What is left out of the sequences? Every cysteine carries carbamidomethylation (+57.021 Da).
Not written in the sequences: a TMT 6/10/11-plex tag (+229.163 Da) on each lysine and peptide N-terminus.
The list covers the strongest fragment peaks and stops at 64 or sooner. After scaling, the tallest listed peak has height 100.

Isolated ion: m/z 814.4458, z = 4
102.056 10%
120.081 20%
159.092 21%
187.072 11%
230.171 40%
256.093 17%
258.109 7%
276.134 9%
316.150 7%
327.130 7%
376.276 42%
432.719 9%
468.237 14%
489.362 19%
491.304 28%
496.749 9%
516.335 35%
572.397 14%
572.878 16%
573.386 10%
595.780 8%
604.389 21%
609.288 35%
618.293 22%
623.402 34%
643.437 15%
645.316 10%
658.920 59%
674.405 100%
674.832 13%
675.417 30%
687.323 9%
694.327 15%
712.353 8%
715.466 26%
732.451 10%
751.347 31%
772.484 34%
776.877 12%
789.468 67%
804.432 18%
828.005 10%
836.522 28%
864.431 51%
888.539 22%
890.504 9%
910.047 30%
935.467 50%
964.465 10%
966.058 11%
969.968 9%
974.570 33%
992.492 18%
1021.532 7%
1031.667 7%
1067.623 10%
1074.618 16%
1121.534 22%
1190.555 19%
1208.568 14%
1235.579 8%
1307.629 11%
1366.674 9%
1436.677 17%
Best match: YGEDGLAGESVEFQNLATLKPSNK (99%)
Modifications: only the fixed ones; Chemical formula: C136[13C]12H235N32[15N]3O46; Monoisotopic mass: 3253.7439 Da; Precursor error: +3.1 ppm; Backbone bonds with an ion: 17 of 23; Protein match: DNA-directed RNA polymerase subunit (Polr2a, D4A5A6); Measured neutral mass: 3253.754 Da; Residues the ladder does not order: Y1-D4, F13-Q14, P21-N23
Peak assignments:
102.056 10% immonium E
120.081 20% immonium F
159.092 21% ?
187.072 11% int. GE
230.171 40% whole tag
256.093 17% ?
258.109 7% int. AGE
276.134 9% int. FQ
316.150 7% int. ESV
327.130 7% ?
376.276 42% y1
432.719 9% ?
468.237 14% ?
489.362 19% ?
491.304 28% ?
496.749 9% ?
516.335 35% y5++
572.397 14% int. TLK
572.878 16% y6++
573.386 10% ?
595.780 8% ?
604.389 21% ?
609.288 35% ?
618.293 22% ?
623.402 34% y7++
643.437 15% int. ATLK
645.316 10% ?
658.920 59% y8++
674.405 100% y4
674.832 13% ?
675.417 30% ?
687.323 9% ?
694.327 15% b4
712.353 8% ?
715.466 26% y9++
732.451 10% ?
751.347 31% b5
772.484 34% y10++
776.877 12% ?
789.468 67% ?
804.432 18% ?
828.005 10% y11-NH3++
836.522 28% ?
864.431 51% b6
888.539 22% ?
890.504 9% ?
910.047 30% y12++
935.467 50% b7
964.465 10% ?
966.058 11% y13-NH3++
969.968 9% ?
974.570 33% y13++
992.492 18% b8
1021.532 7% ?
1031.667 7% y5
1067.623 10% y15++
1074.618 16% ?
1121.534 22% b9
1190.555 19% b10-H2O
1208.568 14% b10
1235.579 8% ?
1307.629 11% b11
1366.674 9% ?
1436.677 17% b12

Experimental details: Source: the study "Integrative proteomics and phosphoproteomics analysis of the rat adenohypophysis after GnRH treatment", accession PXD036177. In terms of species, the sample is from Rattus norvegicus. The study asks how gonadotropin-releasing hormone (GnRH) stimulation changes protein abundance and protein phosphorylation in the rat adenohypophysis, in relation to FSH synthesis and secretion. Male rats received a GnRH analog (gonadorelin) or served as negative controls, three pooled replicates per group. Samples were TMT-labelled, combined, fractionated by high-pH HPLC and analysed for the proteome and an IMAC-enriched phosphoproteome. Sample conditions: material: adenohypophysis; multiplexed conditions: negative control and GnRH (gonadorelin) treated. Proteins were cut into peptides with trypsin. Recorded with HCD fragmentation (instrument: Q Exactive HF).